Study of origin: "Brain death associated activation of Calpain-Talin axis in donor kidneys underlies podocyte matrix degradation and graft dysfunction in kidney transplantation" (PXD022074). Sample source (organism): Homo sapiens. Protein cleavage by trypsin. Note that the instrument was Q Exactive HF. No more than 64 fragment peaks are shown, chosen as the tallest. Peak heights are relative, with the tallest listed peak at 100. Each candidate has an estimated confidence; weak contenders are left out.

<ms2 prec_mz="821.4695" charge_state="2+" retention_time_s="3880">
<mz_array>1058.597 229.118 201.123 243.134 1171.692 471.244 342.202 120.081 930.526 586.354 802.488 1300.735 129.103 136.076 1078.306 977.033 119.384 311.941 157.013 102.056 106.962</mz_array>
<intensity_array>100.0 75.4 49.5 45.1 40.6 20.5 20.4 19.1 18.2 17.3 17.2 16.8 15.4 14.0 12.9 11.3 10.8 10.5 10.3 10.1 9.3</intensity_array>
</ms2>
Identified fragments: 802.488 y6, 1171.692 y10, 586.354 y10^2, 1300.735 y11, 229.118 b2, 342.202 b3, 471.244 b4, 129.103 y1-18, 201.123 a2, 243.134 internal-LE
Ranked matches:
#1 DILEIGAQWSILRK (good)
Modified residues: none; Error: -0.3 ppm; Bond coverage: 4 of 13; Source protein: 26S proteasome non-ATPase regulatory subunit 8 (PSMD8, P48556); Protein positions: 146-159; Neutral mass: 1640.924 Da